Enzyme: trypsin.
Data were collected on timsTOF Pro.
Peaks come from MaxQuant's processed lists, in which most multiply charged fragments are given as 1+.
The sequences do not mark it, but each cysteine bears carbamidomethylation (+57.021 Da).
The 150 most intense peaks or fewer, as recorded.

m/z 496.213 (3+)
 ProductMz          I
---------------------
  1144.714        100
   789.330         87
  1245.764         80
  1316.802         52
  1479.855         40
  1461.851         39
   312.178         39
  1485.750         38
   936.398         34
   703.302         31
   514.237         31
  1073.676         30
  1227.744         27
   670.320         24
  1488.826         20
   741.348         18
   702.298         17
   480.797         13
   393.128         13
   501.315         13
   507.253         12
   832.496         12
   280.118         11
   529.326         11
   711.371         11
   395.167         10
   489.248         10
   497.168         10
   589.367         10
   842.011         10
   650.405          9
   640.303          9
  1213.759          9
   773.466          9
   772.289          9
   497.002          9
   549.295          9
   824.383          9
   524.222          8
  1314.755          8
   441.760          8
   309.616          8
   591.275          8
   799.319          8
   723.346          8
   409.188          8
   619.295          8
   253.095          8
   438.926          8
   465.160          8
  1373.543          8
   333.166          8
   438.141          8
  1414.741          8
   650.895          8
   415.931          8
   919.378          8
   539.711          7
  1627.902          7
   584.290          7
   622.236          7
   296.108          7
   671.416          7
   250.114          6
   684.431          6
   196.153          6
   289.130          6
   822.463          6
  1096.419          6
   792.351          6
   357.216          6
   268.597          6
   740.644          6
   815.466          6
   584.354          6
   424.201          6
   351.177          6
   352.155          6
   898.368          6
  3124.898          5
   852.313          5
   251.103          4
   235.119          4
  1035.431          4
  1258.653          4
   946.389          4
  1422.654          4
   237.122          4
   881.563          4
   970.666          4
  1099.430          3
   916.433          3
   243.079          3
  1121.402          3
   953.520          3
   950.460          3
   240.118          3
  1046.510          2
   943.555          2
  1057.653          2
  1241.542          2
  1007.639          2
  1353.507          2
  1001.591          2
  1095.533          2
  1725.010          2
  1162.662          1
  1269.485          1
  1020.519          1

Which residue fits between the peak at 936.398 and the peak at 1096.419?
Gap 160.021: cysteine (C) with carbamidomethylation, residue mass 160.031.

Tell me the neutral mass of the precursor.
A neutral mass of 1485.617 Da follows from (m/z − 1.00728) × 3.

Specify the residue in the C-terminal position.
The residue is arginine (R).

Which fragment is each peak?
y2 (312.178) | y4 (514.237) | y6 (702.298) | y7 (789.330) | y7^2 (395.167) | y8 (936.398) | y9 (1096.419) | y11 (1373.543) | y3-H2O (409.188) | y8-NH3 (919.378) | y9-H2O^2 (539.711) | NYC internal (438.141)

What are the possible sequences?
1. LNYCFSGMSDHR | very strong

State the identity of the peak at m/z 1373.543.
m/z 1373.543: y11, the last 11 residues (NYCFSGMSDHR), charge 1+.